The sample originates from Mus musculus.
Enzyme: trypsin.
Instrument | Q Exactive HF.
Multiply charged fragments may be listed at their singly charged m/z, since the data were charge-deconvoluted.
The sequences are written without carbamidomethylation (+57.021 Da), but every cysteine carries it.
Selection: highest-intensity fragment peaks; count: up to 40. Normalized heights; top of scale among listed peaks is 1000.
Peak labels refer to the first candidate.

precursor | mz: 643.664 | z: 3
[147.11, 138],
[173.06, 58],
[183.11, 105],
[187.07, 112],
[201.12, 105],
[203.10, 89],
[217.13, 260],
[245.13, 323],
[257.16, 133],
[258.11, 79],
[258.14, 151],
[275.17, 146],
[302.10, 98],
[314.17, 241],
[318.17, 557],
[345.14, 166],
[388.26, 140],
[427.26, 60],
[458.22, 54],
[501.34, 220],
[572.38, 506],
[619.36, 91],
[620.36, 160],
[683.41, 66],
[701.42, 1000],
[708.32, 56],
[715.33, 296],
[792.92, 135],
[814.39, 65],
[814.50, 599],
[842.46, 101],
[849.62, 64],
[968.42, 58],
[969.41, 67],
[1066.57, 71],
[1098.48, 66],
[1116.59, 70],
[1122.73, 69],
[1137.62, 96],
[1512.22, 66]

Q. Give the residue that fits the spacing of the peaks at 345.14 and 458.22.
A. The step is 113.08; leucine or isoleucine (L/I) has residue mass 113.08 and matches it.

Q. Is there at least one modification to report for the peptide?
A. No, there is none to report.

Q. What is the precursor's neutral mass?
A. Result 1927.970 Da; calc: (m/z − 1.00728) × 3.

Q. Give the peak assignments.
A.
y1 +K: 147.11
y2 +Q: 275.17
y3 +L: 388.26
y4 +L: 501.34
y5 +A: 572.38
y6 +E: 701.42
y7 +I: 814.50
y14++: 792.92
b3 +TEN: 345.14
b4 +L: 458.22
b6 +QE: 715.33
b7 +V: 814.39
y2-H2O: 257.16
y2-NH3: 258.14
y6-H2O: 683.41
b9-NH3: 969.41
a2: 203.10
int DG: 173.06
int GE: 187.07
int QE: 258.11
int DGE: 302.10
int IEA: 314.17
int IEAL: 427.26

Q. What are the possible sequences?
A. TENLQEVDGEIEALLQK [99%]

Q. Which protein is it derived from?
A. Nuclear valosin-containing protein-like (Nvl, Q9DBY8), residues 231 to 247.